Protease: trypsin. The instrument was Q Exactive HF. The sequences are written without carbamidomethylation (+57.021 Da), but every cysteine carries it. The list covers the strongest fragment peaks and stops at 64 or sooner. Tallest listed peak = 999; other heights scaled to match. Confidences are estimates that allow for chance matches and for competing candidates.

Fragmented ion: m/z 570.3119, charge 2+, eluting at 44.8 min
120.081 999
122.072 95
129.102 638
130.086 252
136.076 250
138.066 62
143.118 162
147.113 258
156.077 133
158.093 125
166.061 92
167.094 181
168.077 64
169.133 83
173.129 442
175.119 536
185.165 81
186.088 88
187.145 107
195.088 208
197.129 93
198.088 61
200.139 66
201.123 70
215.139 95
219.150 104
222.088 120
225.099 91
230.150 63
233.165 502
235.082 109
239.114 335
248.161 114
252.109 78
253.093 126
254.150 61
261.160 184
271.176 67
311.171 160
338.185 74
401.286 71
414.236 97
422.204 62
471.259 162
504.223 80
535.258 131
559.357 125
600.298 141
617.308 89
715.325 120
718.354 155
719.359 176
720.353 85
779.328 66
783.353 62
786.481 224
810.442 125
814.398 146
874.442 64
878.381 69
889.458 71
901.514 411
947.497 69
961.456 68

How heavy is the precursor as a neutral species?
1138.609 Da, the result of (m/z minus 1.00728) times 2.

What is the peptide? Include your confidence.
THDNLSAILR (almost certain)

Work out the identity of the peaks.
y1 = 175.12, y3 = 401.29, y5 = 559.36, y7 = 786.48, y8 = 901.51, b2 = 239.11, y1-NH3 = 158.09, y2-NH3 = 271.18, b9-H2O = 947.50

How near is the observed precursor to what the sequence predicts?
The deviation from the calculated m/z of 570.3120 is -0.2 ppm.

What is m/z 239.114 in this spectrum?
m/z: 239.114 | Ion: b2 | Description: the first 2 residues (TH), charge 1+

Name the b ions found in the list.
b2.